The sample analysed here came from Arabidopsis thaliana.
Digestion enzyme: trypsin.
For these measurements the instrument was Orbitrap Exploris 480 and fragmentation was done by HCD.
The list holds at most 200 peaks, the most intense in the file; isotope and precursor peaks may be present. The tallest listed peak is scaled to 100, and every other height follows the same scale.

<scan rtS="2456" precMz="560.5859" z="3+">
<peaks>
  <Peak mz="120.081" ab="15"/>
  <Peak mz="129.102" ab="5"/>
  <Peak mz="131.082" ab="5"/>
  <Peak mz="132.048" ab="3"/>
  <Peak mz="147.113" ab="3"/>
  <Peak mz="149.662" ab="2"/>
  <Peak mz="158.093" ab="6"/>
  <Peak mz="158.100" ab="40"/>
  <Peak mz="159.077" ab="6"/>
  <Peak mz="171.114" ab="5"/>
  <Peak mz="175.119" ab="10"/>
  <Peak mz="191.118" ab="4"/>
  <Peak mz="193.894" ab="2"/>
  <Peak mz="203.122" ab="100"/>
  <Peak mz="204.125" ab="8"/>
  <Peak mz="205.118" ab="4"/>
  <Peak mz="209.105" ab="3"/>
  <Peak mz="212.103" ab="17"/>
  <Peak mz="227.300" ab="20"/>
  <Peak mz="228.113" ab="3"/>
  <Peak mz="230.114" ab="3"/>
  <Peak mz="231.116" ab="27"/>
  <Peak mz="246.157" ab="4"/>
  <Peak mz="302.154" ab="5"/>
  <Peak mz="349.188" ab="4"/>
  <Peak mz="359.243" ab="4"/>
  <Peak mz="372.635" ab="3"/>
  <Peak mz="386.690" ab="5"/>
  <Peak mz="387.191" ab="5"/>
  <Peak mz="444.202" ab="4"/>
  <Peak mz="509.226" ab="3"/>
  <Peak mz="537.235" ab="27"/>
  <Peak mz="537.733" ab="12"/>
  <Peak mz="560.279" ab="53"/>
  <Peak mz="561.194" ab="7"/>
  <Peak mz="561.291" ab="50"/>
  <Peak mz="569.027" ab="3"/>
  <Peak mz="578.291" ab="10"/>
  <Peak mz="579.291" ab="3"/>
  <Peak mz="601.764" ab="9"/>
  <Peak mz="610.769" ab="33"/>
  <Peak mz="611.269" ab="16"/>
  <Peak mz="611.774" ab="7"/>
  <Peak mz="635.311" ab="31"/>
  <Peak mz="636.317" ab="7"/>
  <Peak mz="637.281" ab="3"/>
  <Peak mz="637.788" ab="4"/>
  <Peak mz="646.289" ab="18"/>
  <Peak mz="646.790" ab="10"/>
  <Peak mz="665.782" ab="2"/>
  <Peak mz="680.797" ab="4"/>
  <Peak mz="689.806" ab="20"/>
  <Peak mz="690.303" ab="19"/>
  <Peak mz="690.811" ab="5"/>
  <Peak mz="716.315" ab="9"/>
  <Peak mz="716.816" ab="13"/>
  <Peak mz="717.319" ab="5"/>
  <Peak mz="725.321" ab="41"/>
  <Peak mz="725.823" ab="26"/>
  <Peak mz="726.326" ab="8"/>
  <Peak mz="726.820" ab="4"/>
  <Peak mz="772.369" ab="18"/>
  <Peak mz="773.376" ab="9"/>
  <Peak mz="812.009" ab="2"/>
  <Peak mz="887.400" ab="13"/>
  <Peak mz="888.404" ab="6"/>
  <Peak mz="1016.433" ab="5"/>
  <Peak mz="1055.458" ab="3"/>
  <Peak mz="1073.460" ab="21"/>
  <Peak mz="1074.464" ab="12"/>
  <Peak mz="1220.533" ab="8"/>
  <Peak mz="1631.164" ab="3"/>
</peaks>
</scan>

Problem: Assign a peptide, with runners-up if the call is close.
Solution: MVASAFGEDHGGSSATR (confidence 99%)

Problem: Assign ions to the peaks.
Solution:
120.08  imm. F
131.08  AS-CO internal
158.09  y1-NH3+
159.08  AS internal
171.11  VA internal
175.12  y1+
203.12  a2+
204.13  a2+ iso1
212.10  ASA-H2O internal
230.11  ASA internal
231.12  b2+
302.15  b3+
386.69  y8++
387.19  y8++ iso1
444.20  y9++
537.24  y11++
537.73  y11++ iso1
578.29  y6+
579.29  y6+ iso1
601.76  y12-H2O++
610.77  y12++
611.27  y12++ iso1
611.77  y12++ iso2
635.31  y7+
636.32  y7+ iso1
637.28  y13-H2O++
646.29  y13++
646.79  y13++ iso1
680.80  y14-H2O++
689.81  y14++
690.30  y14++ iso1
690.81  y14++ iso2
716.32  y15-H2O++
716.82  y15-NH3++
717.32  y15-NH3++ iso1
725.32  y15++
725.82  y15++ iso1
726.33  y15++ iso2
772.37  y8+
773.38  y8+ iso1
887.40  y9+
888.40  y9+ iso1
1016.43  y10+
1055.46  y11-H2O+
1073.46  y11+
1074.46  y11+ iso1
1220.53  y12+

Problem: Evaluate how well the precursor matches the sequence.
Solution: m/z calculated: 560.5863. Resulting error: -0.6 ppm.

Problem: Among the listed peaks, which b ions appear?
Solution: b2 and b3.

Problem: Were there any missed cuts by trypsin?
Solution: Zero missed sites.

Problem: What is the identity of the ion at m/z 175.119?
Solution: The ion y1+ gives the peak at m/z 175.119; it corresponds to the last residue (R), charge 1+.